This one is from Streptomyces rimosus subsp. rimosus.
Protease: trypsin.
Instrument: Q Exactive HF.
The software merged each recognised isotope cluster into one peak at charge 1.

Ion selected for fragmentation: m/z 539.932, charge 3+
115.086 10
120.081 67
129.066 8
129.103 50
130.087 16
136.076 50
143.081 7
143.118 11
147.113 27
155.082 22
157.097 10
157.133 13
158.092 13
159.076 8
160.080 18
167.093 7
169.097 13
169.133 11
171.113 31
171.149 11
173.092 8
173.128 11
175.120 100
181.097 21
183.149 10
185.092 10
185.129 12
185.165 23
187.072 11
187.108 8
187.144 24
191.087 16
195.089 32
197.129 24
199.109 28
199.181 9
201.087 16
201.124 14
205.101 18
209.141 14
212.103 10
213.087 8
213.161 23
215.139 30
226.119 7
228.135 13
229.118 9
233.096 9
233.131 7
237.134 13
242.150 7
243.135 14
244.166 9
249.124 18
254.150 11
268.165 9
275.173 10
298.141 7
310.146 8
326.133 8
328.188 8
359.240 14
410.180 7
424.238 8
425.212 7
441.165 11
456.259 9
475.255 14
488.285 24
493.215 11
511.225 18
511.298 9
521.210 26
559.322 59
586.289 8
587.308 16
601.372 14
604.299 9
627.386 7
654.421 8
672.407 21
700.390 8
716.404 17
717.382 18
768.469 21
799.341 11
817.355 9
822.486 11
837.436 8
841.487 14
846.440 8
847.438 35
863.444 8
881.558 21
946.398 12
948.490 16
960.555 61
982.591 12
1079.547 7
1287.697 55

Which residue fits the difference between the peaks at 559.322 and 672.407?
A gap of 113.085 fits leucine or isoleucine (L/I), residue mass 113.084.

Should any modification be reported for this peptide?
No, there is none to report.

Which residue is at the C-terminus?
R (arginine).

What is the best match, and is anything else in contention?
TAHGFSDTELAELAR
Confidence in the match: secure
Next best: n/a

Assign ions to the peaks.
* 120.081 = immonium F
* 155.082 = b2-H2O
* 158.092 = y1-NH3
* 173.092 = b2
* 175.120 = y1
* 310.146 = b3
* 328.188 = y6-NH3++
* 359.240 = y3
* 488.285 = y4
* 559.322 = y5
* 672.407 = y6
* 799.341 = b8-H2O
* 817.355 = b8
* 946.398 = b9

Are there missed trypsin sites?
Zero missed sites.

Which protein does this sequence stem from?
Aminodeoxyfutalosine deaminase (SRIMR7_22205, A0ABY3Z525), residues 299 to 313.

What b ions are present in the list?
b2, b3, b8 and b9.